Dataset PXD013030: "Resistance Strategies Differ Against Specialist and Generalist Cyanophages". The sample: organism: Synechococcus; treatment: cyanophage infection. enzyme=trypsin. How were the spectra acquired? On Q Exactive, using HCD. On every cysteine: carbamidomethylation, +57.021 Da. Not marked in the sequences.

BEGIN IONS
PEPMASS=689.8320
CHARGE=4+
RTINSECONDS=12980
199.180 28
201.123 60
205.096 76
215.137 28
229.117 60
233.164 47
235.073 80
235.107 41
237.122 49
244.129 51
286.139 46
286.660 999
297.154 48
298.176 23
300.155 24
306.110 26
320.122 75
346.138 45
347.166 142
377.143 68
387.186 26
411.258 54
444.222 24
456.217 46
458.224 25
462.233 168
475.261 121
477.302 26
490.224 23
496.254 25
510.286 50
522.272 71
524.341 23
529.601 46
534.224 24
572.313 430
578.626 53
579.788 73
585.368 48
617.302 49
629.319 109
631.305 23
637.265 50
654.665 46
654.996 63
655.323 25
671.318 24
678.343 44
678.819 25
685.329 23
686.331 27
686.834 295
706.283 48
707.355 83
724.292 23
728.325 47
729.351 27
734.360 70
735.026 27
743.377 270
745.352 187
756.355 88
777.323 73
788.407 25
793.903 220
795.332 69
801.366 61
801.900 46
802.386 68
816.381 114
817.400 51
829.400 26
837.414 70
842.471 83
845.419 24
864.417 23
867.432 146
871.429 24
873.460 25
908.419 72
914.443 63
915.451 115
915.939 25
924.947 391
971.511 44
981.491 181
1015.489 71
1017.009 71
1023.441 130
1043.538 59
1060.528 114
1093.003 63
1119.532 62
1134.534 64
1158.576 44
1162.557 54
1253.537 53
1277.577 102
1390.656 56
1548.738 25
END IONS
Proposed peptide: FGDGIM(ox)SAIDFTLDVDKVEDPKGDR, 70% / FGDGIM(ox)SAIDFTIDVDKVEDPKGDR, 25%
Leucine and isoleucine cannot be told apart here.
Measured neutral mass: 2755.299 Da
Labelled peaks (best match): 201.123 -> int ID-CO | 205.096 -> b2 | 215.137 -> int TL | 229.117 -> int ID | 235.073 -> int M(ox)S | 244.129 -> int DK | 286.139 -> int DGI | 286.660 -> y5^2+ | 300.155 -> int AID | 306.110 -> int M(ox)SA | 320.122 -> b3 | 347.166 -> y3 | 377.143 -> b4 | 387.186 -> int SAID | 458.224 -> y8^2+ | 462.233 -> a5 | 475.261 -> y4 | 490.224 -> b5 | 522.272 -> y9^2+ | 529.601 -> y14^3+ | 572.313 -> y5 | 578.626 -> y15^3+ | 579.788 -> y10^2+ | 629.319 -> y11^2+ | 637.265 -> b6 | 654.665 -> y17^3+ | 654.996 -> y17^3+ M+1 | 678.343 -> y18^3+ | 685.329 -> parent-H2O^4+ | 686.834 -> y12^2+ | 706.283 -> b7-H2O | 707.355 -> y19^3+ | 724.292 -> b7 | 743.377 -> y13^2+ | 756.355 -> y20^3+ | 777.323 -> b8-H2O | 793.903 -> y14^2+ | 795.332 -> b8 | 816.381 -> y7 | 867.432 -> y15^2+ | 908.419 -> b9 | 915.451 -> y8 | 915.939 -> y16-H2O^2+ | 924.947 -> y16^2+ | 981.491 -> y17^2+ | 1017.009 -> y18^2+ | 1023.441 -> b10 | 1043.538 -> y9 | 1060.528 -> y19^2+ | 1093.003 -> b20^2+ | 1158.576 -> y10 | 1253.537 -> b12-H2O